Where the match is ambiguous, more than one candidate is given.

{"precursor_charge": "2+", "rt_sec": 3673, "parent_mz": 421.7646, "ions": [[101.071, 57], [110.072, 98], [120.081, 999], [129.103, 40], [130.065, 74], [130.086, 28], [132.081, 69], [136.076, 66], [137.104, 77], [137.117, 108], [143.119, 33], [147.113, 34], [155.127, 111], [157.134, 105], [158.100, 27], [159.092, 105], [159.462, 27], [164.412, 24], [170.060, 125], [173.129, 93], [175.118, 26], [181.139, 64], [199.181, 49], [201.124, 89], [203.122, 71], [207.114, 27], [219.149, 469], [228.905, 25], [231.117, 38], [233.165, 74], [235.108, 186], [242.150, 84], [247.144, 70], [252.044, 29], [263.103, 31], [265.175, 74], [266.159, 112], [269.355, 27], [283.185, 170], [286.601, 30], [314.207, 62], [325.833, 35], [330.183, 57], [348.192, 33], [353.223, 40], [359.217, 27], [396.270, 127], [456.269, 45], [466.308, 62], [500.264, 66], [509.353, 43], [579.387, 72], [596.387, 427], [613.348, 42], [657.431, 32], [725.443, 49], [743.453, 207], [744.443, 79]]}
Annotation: {"101.071": "immonium Q", "120.081": "immonium F", "137.117": "y1-H2O", "155.127": "y1", "173.129": "int(SL-CO)", "201.124": "int(SL)", "207.114": "int(FS-CO)", "219.149": "a2", "235.108": "int(FS)", "242.150": "int(LQ)", "247.144": "b2", "265.175": "y2-H2O", "266.159": "y2-NH3", "283.185": "y2", "314.207": "int(SLL)", "330.183": "int(FSL-H2O)", "348.192": "int(FSL)", "396.270": "y3", "509.353": "y4", "596.387": "y5", "725.443": "y6-H2O", "743.453": "y6"}
Assignment: VFSLLQK(+8.01)
Conf.: near certain, 99%
Chemical formula: C34[13C]6H67N7[15N]2O10 | Share of listed intensity explained: 66% | Bond coverage: 6 of 6 | From protein: HEAT repeat-containing protein 1 (HEATR1, Q9H583) | Location: 729-735 | Species: Homo sapiens | Residues the ladder does not order: none

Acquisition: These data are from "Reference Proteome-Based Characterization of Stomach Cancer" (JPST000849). Organism: Homo sapiens. Sample details: strain: SNU-1; material: cells; health: stomach cancer; fraction: fraction 7. Enzyme: trypsin. Data were collected with HCD fragmentation on Q Exactive.